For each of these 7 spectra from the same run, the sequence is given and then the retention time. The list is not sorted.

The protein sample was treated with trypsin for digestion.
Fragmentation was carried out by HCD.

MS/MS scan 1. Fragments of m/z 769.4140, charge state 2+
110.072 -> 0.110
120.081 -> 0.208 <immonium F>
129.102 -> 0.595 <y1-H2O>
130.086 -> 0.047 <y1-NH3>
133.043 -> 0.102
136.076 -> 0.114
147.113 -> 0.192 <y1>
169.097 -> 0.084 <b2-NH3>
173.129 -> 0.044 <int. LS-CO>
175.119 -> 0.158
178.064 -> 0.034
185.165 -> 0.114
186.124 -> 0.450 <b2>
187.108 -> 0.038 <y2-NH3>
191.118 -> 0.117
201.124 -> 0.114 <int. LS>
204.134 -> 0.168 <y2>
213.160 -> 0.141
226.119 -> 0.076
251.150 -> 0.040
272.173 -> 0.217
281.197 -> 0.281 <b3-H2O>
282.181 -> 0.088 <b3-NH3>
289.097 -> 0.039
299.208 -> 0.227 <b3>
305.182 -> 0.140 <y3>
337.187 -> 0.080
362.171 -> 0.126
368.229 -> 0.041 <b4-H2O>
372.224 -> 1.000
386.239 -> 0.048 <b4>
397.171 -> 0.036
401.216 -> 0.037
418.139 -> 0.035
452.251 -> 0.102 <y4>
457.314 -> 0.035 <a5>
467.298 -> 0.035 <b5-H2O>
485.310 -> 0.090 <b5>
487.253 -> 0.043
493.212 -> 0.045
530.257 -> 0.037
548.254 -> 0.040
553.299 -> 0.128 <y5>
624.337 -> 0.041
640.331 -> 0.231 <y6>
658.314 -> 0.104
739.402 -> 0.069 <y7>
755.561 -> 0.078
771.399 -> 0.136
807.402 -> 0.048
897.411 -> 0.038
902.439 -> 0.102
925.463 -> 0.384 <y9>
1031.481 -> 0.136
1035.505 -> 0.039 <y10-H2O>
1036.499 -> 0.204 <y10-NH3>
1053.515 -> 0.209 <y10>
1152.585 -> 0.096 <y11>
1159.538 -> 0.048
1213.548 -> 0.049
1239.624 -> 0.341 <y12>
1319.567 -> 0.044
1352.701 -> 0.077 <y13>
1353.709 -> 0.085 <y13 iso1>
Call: GKLSVQGEVSTFTGK (prob. 99%)
RT (min): 38.7

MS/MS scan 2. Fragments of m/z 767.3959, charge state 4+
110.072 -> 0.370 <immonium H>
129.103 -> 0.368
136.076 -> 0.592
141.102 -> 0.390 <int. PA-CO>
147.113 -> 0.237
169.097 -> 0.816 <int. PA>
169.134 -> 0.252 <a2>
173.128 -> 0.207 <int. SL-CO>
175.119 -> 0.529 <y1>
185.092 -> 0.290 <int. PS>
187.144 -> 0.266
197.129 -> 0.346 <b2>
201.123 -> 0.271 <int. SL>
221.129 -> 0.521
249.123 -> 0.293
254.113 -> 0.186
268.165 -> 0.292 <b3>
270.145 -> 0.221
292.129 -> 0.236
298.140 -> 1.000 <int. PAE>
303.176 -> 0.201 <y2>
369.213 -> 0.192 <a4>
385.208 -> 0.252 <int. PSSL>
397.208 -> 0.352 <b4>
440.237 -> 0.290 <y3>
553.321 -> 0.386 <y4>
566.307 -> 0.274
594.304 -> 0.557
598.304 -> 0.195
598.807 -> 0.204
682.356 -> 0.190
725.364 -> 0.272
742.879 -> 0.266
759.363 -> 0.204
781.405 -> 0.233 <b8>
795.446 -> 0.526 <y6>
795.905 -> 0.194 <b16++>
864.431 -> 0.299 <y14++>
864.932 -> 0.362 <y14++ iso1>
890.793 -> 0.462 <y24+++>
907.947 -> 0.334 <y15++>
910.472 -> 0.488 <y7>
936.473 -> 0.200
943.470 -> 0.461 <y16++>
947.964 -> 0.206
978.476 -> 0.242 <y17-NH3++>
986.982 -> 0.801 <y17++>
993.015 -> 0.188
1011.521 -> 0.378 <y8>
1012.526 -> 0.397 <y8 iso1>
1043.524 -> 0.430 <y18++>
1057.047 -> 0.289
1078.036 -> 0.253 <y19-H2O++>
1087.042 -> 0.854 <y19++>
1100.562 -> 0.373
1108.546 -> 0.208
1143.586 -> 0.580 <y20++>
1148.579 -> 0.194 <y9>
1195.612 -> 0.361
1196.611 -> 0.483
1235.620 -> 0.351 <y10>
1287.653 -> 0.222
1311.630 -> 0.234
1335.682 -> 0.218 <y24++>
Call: VPAEPSSLLSLSASHNQLSHTDLELHQR (prob. 99%)
RT (min): 45.8

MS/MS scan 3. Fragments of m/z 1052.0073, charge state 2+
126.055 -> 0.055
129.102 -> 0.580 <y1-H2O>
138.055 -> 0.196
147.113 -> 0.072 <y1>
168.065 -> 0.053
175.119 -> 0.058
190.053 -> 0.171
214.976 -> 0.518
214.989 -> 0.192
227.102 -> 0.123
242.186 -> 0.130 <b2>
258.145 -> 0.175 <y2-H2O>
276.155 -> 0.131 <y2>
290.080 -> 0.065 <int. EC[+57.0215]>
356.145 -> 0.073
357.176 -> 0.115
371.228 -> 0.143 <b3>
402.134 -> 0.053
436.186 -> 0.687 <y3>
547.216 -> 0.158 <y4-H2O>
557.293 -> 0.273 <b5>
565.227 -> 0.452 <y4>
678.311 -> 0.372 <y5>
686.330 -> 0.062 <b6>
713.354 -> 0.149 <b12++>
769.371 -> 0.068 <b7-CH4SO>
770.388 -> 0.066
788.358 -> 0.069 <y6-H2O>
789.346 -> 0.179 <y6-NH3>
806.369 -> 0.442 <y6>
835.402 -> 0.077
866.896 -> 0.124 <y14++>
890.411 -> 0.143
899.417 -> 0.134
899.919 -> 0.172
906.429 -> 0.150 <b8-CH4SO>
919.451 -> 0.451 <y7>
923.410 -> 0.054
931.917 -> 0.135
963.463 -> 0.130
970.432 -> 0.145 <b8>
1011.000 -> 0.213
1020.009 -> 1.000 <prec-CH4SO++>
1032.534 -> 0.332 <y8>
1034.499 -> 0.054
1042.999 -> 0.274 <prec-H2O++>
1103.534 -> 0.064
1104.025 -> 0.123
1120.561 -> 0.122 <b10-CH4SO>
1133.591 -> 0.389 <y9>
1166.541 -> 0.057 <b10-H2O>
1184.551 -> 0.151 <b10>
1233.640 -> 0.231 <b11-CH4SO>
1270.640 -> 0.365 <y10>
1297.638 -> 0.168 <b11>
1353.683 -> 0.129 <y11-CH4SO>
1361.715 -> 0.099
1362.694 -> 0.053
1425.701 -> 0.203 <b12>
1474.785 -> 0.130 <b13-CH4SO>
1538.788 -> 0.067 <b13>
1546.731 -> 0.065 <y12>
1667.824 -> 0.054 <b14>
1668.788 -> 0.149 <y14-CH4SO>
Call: LKEADEM[+15.9949]HTLLQLEC[+57.0215]EK (prob. 99%)
RT (min): 38.2

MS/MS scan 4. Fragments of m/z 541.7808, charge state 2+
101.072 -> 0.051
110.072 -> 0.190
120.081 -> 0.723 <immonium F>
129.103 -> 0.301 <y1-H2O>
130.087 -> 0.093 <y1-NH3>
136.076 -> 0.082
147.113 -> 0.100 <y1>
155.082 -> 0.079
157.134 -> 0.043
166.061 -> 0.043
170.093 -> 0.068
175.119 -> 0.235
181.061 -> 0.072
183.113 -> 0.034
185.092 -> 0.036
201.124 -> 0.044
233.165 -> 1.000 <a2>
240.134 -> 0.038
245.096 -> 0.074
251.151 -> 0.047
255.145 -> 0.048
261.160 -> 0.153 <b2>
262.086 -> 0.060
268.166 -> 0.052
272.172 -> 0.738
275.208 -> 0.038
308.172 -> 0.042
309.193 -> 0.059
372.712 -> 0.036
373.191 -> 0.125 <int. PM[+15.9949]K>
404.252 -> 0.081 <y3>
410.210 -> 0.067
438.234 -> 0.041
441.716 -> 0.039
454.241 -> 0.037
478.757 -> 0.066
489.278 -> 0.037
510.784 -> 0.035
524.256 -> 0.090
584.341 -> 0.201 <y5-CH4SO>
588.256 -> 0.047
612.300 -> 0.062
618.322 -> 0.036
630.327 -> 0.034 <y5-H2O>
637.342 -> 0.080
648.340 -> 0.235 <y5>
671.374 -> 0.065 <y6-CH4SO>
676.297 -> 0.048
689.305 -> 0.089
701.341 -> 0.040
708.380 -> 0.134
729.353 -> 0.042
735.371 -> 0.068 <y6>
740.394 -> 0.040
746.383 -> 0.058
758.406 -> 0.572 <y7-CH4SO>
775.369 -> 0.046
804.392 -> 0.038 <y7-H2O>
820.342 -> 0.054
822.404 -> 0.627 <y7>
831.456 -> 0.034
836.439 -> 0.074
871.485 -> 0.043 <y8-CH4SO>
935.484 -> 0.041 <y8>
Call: FISSPM[+15.9949]KEK (prob. 99%)
RT (min): 22.2

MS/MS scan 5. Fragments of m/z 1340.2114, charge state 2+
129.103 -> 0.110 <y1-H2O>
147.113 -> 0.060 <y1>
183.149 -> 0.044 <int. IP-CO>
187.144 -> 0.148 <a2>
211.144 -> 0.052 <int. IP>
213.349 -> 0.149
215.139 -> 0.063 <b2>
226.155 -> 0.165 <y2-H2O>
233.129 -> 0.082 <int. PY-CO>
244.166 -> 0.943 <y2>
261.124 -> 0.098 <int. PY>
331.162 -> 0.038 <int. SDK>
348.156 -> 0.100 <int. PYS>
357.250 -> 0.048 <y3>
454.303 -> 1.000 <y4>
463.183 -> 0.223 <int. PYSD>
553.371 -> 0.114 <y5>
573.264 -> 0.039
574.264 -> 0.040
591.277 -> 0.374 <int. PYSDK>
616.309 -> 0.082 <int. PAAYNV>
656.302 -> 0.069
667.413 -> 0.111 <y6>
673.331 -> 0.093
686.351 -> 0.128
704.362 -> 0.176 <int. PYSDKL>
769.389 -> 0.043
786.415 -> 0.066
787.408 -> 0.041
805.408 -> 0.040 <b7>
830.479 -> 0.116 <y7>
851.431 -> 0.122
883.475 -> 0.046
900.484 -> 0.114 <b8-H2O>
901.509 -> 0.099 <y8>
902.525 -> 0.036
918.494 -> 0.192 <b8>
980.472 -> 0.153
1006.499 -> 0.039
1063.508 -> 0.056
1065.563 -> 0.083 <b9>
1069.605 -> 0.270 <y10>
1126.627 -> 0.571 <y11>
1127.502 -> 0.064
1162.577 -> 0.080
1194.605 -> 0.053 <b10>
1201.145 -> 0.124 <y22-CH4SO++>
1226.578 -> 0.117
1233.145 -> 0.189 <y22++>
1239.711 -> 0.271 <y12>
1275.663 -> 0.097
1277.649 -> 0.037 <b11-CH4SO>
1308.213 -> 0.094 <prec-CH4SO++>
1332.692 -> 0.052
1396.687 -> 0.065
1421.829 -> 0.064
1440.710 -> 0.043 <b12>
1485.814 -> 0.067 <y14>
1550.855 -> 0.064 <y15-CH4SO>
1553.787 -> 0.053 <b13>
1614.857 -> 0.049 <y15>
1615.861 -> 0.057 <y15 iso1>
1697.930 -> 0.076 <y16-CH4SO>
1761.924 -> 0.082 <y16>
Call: TIPYSDKLFEM[+15.9949]VLGPAAYNVPLPK (prob. 99%)
RT (min): 64.8

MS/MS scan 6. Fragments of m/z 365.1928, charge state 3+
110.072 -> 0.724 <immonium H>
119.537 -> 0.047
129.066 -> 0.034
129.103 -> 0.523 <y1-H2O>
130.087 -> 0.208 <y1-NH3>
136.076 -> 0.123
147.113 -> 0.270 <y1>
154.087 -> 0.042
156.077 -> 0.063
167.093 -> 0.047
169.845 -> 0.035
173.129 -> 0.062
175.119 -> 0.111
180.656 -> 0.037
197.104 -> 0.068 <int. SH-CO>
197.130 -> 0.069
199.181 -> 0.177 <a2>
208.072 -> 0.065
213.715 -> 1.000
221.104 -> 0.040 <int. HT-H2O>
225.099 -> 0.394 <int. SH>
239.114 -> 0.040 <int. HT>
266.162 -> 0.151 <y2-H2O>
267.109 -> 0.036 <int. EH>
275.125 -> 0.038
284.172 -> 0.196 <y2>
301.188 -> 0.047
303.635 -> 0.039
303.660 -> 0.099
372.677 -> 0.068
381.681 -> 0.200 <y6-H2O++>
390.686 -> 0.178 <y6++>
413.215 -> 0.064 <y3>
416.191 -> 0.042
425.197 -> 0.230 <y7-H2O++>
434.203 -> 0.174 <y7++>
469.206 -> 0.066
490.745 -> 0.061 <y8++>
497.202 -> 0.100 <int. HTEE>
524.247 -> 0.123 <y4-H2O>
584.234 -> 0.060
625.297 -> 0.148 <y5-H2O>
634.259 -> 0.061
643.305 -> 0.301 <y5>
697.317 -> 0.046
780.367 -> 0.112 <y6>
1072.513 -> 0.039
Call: ILSHTEEHK (prob. 99%)
RT (min): 19.3

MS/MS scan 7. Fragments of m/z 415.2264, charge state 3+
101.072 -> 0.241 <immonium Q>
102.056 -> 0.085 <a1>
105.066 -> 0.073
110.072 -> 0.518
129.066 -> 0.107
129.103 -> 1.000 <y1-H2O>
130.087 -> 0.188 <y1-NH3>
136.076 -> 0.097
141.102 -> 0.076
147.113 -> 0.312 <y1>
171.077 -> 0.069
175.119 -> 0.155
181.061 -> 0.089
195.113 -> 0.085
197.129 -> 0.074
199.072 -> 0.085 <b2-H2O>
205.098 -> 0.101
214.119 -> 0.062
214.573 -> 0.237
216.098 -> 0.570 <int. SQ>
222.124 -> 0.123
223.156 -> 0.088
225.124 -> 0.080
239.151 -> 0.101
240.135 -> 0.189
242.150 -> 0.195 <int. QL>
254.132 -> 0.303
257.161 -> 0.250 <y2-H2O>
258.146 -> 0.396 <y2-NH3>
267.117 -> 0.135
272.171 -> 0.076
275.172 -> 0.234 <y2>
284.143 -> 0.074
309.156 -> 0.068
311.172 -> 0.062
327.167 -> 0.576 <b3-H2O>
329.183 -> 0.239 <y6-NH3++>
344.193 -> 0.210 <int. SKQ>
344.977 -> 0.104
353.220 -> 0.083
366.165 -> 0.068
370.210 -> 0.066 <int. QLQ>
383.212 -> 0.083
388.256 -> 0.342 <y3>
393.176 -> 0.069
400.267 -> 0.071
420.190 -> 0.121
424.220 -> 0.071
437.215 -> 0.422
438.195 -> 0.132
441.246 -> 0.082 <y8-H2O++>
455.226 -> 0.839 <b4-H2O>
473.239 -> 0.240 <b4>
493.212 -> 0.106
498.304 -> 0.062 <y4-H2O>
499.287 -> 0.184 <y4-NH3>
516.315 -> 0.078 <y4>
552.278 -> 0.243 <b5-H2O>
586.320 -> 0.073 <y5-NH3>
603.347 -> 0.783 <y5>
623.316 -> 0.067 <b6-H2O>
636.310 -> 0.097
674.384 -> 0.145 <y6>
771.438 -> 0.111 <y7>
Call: ESKQPASQLQK (prob. 99%)
RT (min): 20.8